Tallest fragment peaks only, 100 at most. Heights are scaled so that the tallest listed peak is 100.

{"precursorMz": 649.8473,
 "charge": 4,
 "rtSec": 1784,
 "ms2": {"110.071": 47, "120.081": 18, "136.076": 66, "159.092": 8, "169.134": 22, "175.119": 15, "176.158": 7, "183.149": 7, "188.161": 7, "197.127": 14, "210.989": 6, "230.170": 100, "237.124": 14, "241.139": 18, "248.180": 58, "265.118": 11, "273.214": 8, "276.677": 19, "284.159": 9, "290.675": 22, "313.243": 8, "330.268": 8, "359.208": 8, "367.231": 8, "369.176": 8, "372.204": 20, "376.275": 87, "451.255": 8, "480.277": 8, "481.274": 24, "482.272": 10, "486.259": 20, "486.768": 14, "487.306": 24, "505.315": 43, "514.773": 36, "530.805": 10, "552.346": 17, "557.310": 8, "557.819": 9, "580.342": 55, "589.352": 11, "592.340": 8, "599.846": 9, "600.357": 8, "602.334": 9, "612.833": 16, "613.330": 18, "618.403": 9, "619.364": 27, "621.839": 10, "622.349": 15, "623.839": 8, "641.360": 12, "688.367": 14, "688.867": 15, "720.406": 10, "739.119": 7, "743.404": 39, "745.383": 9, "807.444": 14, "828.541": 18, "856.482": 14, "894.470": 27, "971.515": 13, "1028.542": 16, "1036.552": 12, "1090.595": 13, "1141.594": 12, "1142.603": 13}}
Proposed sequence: [TMT6plex]-HNVYIN[Deamidated]GITYTPVSSTNEK[TMT6plex] (98%)
Formula: C110[13C]8H184N26[15N]2O37
Calculated monoisotopic mass: 2595.3586 Da
Explained intensity: 68%
Protein: Alpha-2-macroglobulin (A2M, P01023)
Taxon: Homo sapiens
Precursor neutral mass: 2595.360 Da
Residues the ladder does not order: I8-T9, Y10-T11, P12-V13
Peaks accounted for: H immonium 110.07 | Y immonium 136.08 | PV-CO internal 169.13 | PV internal 197.13 | tag ion 230.17 | TY-CO internal 237.12 | b2++ 241.14 | TY internal 265.12 | PVS internal 284.16 | b3++ 290.68 | b1 367.23 | b4++ 372.20 | y1 376.28 | b2 481.27 | b6++ 486.26 | y2-H2O 487.31 | y2 505.32 | b7++ 514.77 | a3 552.35 | b3 580.34 | y3-NH3 602.33 | b9-H2O++ 612.83 | b9-NH3++ 613.33 | y3 619.36 | b9++ 621.84 | y4 720.41 | b4 743.40 | b11-NH3++ 745.38 | y5 807.44 | b5 856.48 | y6 894.47 | b6 971.52 | b7 1028.54 | y8 1090.60

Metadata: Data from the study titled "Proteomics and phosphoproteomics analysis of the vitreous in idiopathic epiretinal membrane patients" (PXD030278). Origin (species): Homo sapiens. Sample conditions: material: vitreous humor. Peptides were generated by digestion with trypsin. Acquired on Orbitrap Exploris 480 with HCD.